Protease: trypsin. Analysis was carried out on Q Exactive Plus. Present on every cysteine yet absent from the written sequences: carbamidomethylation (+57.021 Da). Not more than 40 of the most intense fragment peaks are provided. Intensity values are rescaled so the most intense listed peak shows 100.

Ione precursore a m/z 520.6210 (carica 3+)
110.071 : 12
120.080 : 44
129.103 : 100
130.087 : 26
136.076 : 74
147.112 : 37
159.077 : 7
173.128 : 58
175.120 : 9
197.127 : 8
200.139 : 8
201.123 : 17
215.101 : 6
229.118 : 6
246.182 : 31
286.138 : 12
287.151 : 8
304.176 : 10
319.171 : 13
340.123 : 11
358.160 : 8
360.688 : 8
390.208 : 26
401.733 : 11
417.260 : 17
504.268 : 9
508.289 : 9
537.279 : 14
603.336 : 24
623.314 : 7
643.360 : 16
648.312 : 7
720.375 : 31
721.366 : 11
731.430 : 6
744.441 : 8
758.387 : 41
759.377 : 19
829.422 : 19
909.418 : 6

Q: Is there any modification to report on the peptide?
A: Yes, it has deamidation on N6.

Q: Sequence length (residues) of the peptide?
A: 13 residues in total.

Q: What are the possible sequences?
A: FRLPEN[+0.9840]AKVEEVK 99%

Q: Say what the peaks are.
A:
- F immonium, 120.080
- y1-H2O, 129.103
- y1-NH3, 130.087
- y1, 147.112
- y2, 246.182
- b2-NH3, 287.151
- b2, 304.176
- int(VEE), 358.160
- y7++, 401.733
- b3, 417.260
- y4, 504.268
- y5, 603.336
- b5, 643.360
- y6, 731.430
- b6, 758.387
- b7, 829.422

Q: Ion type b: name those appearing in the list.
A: b2, b3, b5, b6 and b7.

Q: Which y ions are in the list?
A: y1, y2, y4, y5, y6 and y7.

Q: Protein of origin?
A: 17.4 kDa class I heat shock protein (HSP17.4A, P19036), residues 115 to 127.